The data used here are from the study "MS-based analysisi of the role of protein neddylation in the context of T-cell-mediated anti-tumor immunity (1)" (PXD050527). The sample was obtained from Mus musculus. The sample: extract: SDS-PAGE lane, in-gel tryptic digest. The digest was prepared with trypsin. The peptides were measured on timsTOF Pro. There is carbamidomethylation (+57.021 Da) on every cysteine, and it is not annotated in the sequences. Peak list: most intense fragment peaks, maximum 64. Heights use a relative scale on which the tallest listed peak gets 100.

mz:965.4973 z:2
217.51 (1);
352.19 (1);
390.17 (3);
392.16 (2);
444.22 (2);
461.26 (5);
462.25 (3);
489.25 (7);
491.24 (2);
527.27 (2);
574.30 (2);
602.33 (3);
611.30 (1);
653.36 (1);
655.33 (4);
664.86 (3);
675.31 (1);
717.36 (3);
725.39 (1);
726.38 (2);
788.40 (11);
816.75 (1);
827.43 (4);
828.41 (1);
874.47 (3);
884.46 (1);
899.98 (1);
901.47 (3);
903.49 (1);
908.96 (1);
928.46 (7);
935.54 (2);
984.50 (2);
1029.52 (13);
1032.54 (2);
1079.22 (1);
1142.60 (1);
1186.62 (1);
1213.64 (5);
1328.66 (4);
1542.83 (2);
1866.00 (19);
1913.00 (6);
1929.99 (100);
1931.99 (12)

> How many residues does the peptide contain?
Its length is 17 residues.

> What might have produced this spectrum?
IM(ox)EVIDAITTTAQSHQR (confidence 99%)

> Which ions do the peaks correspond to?
b3 at 390.17, b4 at 489.25, y4 at 527.27, b5 at 602.33, b6-64 at 653.36, y5 at 655.33, b6 at 717.36, y6 at 726.38, b7 at 788.40, y7 at 827.43, b8 at 901.47, y16^2 at 908.96, y8 at 928.46, b9-18 at 984.50, y9 at 1029.52, y10 at 1142.60, b11-18 at 1186.62, y11 at 1213.64, y12 at 1328.66, precursor at 1929.99

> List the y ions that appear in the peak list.
y4, y5, y6, y7, y8, y9, y10, y11, y12 and y16.